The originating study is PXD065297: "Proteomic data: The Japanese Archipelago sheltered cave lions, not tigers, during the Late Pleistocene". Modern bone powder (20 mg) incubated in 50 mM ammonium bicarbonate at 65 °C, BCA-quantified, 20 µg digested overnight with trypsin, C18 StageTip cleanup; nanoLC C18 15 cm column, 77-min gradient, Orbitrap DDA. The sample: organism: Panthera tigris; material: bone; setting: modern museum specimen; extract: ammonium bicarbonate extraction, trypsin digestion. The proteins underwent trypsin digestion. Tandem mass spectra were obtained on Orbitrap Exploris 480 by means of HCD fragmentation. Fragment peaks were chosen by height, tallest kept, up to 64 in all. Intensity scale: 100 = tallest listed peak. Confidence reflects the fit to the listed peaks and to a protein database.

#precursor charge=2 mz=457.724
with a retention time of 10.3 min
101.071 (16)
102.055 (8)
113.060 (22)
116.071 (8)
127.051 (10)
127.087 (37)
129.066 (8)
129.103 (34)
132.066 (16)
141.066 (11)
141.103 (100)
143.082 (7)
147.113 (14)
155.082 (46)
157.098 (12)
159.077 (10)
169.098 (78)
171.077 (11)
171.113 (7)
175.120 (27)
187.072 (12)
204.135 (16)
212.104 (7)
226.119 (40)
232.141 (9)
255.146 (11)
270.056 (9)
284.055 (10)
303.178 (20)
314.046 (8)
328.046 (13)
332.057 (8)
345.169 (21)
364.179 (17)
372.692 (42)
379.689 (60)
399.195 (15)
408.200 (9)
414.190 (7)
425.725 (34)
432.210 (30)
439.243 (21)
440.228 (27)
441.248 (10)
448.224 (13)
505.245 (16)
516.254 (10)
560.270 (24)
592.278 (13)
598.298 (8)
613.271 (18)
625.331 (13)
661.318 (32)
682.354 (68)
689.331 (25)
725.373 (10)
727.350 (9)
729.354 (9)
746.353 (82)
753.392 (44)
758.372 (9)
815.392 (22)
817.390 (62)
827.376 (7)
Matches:
  PAGPSGPM(ox)GK [likely]
  PAGPSGP(ox)MGK [long shot]
Same sequence; the site is what is uncertain.
Explained peaks (best match):
ion	m/z
a2	141.103
y8	746.353
b2	169.098
y8-64	682.354
y9	817.390
y9-64	753.392
b3	226.119
y1-18	129.103
p-64^2	425.725
y7	689.331
y7^2	345.169
y5	505.245
y2	204.135
y1	147.113
y6	592.278
y4	448.224
y7-64	625.331
y5-64	441.248